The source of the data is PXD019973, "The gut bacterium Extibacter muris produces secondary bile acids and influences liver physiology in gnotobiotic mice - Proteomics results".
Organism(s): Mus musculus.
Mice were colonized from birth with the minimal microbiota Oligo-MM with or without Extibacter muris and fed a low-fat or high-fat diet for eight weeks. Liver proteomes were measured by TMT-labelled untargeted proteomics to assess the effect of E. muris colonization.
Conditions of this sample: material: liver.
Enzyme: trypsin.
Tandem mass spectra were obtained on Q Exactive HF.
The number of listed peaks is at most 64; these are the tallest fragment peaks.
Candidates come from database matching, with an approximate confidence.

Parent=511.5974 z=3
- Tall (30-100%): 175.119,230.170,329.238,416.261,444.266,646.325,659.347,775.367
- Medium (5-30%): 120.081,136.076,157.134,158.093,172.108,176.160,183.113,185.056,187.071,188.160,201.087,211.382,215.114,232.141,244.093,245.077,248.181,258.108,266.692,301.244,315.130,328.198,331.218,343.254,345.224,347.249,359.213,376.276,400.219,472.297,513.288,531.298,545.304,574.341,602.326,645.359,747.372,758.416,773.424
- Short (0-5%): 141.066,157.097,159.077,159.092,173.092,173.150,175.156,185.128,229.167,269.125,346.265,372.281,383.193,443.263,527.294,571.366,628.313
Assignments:
157.097  VG internal
157.134  AL-CO internal
158.093  y1-NH3
159.077  GE-CO internal
173.092  EA-CO internal
175.119  y1
185.128  AL internal
187.071  GE internal
201.087  EA internal
215.114  y2-NH3
230.170  cleaved tag
232.141  y2
244.093  GGE internal
245.077  DE internal
258.108  GEA internal
301.244  a1
315.130  GGEA internal
328.198  y3-NH3
329.238  b1
345.224  y3
416.261  y4
444.266  b2
513.288  b3-H2O
527.294  y5-H2O
531.298  b3
545.304  y5
602.326  y6
628.313  b4-H2O
646.325  b4
659.347  y7
747.372  a5
758.416  y8
775.367  b5
Candidates, best first:
  (+229.16)-VN(+0.98)SDEVGGEALGR - 99%
Modified residues: a TMT 6/10/11-plex tag on the N-terminus and deamidation on N2; Molecular formula: C60[13C]4H106N17[15N]O25; Error: +1.5 ppm; Explained intensity: 78%; Bond coverage: 12 of 12